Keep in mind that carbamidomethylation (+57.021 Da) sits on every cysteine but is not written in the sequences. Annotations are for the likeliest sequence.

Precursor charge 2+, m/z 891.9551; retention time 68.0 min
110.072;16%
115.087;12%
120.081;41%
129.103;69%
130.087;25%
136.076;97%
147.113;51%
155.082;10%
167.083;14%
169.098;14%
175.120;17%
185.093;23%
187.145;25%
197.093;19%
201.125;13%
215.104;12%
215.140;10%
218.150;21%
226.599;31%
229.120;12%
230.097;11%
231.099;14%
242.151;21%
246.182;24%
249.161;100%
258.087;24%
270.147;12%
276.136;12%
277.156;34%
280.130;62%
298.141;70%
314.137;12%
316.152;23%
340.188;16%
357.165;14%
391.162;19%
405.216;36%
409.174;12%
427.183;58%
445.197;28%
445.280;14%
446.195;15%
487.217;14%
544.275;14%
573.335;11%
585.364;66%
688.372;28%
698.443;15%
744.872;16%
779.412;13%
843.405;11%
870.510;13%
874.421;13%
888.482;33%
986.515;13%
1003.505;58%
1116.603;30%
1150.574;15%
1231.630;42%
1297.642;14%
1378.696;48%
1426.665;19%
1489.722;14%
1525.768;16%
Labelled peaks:
y1 +K: 147.113
y2 +A: 218.150
y4 +NL: 445.280
y5 +Q: 573.335
y6 +D: 688.372
y8 +SL: 888.482
y9 +D: 1003.505
y10 +L: 1116.603
y11 +D: 1231.630
y12 +F: 1378.696
b2 +YL: 277.156
b3 +Q: 405.216
y1-H2O: 129.103
y1-NH3: 130.087
y2-NH3: 201.125
y13-NH3: 1489.722
y13-H2O++: 744.872
a2: 249.161
internal DL: 229.120
internal LQ: 242.151
internal QF: 276.136
internal LDS-H2O: 298.141
internal LDS: 316.152
internal QFD: 391.162
imm(F): 120.081
imm(Y): 136.076
Hits:
* YLQFDLDSLDQNLAK 50%
* YLQFDIDSLDQNLAK 50%
Leucine and isoleucine cannot be told apart here.

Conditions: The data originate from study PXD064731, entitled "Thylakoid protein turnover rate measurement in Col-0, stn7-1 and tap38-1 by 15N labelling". Sample source (organism): Arabidopsis thaliana. The sample: strain: Col-0; genotype: wild type; treatment: 15N metabolic labelling. Digested with trypsin. Recorded with HCD fragmentation (instrument: Orbitrap Exploris 240).